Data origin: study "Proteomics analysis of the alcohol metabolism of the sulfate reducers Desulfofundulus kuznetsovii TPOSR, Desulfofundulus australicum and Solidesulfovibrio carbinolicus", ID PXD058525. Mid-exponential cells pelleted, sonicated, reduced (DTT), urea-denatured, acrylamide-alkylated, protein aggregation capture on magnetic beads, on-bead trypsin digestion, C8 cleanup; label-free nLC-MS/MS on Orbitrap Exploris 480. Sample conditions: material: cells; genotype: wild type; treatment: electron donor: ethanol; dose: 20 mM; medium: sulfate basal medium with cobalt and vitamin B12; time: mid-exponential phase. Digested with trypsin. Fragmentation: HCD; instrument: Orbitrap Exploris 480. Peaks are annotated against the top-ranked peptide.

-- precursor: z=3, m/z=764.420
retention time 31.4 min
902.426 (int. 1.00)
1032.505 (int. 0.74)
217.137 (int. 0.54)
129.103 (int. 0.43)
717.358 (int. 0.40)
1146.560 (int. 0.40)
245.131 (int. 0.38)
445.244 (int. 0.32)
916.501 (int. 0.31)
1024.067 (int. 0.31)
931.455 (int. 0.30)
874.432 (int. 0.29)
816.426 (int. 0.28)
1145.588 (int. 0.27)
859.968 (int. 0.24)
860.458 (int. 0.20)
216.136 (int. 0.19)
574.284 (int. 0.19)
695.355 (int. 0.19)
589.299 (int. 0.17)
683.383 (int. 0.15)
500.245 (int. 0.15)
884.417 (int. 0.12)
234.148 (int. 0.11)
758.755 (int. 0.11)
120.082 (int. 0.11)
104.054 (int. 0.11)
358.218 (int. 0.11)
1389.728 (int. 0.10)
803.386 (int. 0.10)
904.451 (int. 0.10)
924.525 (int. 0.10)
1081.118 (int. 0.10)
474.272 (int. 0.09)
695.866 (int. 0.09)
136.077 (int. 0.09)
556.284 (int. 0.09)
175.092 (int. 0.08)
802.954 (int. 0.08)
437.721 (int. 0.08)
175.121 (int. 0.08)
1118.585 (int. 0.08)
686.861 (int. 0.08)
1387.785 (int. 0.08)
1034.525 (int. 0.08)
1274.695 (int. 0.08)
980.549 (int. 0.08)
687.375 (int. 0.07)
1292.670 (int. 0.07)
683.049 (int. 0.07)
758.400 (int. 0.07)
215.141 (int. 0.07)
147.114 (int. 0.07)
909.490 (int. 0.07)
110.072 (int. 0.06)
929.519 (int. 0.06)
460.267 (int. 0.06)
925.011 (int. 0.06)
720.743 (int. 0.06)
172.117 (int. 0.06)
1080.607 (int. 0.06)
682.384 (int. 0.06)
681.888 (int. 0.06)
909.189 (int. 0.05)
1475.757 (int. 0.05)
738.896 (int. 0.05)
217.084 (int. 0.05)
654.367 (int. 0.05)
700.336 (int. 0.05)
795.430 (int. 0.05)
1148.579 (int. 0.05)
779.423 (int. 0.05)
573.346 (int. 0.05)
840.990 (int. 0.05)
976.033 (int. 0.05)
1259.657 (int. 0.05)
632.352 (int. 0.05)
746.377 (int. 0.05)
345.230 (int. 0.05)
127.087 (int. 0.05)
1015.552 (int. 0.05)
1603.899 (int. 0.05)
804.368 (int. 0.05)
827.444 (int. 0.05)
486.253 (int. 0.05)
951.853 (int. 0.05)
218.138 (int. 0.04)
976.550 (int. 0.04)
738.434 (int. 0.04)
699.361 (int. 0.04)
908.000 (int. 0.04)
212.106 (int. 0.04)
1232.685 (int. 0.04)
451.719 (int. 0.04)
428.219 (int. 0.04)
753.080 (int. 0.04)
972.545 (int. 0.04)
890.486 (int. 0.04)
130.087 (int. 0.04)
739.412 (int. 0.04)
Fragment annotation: y1 +K at 147.114, y2 +S at 234.148, y4 +PN at 445.244, y5 +E at 574.284, y6 +I at 687.375, y7 +E at 816.426, y8 +L at 929.519, y12++ at 738.896, y13++ +I at 795.430, y14++ +E at 859.968, y15++ +I at 916.501, y16++ +K at 980.549, y17++ +S at 1024.067, y17+++ at 683.049, y18++ +L at 1080.607, y18+++ at 720.743, b2 +ML at 245.131, b4 +SK at 460.267, b5 +I at 573.346, b10++ at 632.352, b11++ +V at 681.888, b12++ +L at 738.434, b13++ +E at 802.954, b16++ +IEP at 972.545, y1-H2O at 129.103, y1-NH3 at 130.087, y2-H2O at 216.136, y4-NH3 at 428.219, y5-H2O at 556.284, y15-NH3++ at 908.000, y17-NH3++ at 1015.552, a2 at 217.137, parent-H2O+++ at 758.400, parent-NH3+++ at 758.755, immonium M at 104.054, immonium Y at 136.077, a2 M+1 at 218.138, b11++ M+1 at 682.384, y17+++ M+1 at 683.383
Peptide: MLSKIEIYREVLEIEPNSK
Reliability: confident
Modified residues: none
Formula: C102H171N25O32S
Calculated monoisotopic mass: 2290.2243 Da
Explained intensity: 41%
Source protein: Tetratricopeptide repeat protein (C3Y92_10360, A0A4P6HLN1)
Protein positions: 1-19
Stretches of unproven order: Y8-E10
Likely interfering peptide: ETERETGVPFITDVQDEVAR [z=3] - y1 at 175.121, y3 at 345.230, y4 at 474.272, y5 at 589.299, y6 at 717.358, b8 at 902.426, y8 at 931.455, y9 at 1032.505, y10 at 1145.588, b10 at 1146.560